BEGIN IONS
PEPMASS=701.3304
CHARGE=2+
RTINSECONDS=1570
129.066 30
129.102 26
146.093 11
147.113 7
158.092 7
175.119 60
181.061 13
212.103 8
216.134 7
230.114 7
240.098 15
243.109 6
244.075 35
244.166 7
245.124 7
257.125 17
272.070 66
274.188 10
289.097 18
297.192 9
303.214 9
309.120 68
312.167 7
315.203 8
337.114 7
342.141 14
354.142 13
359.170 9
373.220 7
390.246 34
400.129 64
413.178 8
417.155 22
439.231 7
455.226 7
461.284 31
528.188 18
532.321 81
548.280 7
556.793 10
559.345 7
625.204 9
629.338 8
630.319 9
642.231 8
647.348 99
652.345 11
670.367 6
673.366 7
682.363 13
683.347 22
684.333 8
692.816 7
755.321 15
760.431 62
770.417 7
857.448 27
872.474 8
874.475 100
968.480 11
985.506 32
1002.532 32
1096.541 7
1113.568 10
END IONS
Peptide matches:
1) (pyro)-QC(cam)QQNLDAASKR (confident, 99%)
Modifications: cyclisation to pyroglutamate on the N-terminus and carbamidomethylation on C2 | Molecular formula: C55H92N20O21S | Taxon: Homo sapiens
Annotated peaks: [(175.119, "y1 +R"), (303.214, "y2 +K"), (390.246, "y3 +S"), (461.284, "y4 +A"), (532.321, "y5 +A"), (647.348, "y6 +D"), (760.431, "y7 +L"), (874.475, "y8 +N"), (1002.532, "y9 +Q"), (272.070, "b2 +(pyro)-QC(cam)"), (400.129, "b3 +Q"), (528.188, "b4 +Q"), (642.231, "b5 +N"), (755.321, "b6 +L"), (158.092, "y1-NH3"), (373.220, "y3-NH3"), (629.338, "y6-H2O"), (630.319, "y6-NH3"), (857.448, "y8-NH3"), (985.506, "y9-NH3"), (1113.568, "y10-NH3"), (556.793, "y10-H2O++"), (625.204, "b5-NH3"), (244.075, "a2"), (692.816, "p-NH3++"), (212.103, "int(AAS-H2O)"), (216.134, "int(SK)"), (230.114, "int(AAS)"), (243.109, "int(QN)"), (257.125, "int(QQ)"), (289.097, "int(C(cam)Q)"), (417.155, "int(C(cam)QQ)")]

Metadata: The analysed material came from Homo sapiens. Experimental condition: clinical group: histologically normal; time: fetal; material: heart; extract: basic reversed-phase peptide fractionation; method: basic reversed-phase fractionation, LTQ Orbitrap Elite; fraction: 14. The protein sample was treated with trypsin for digestion. The spectra were recorded with HCD fragmentation.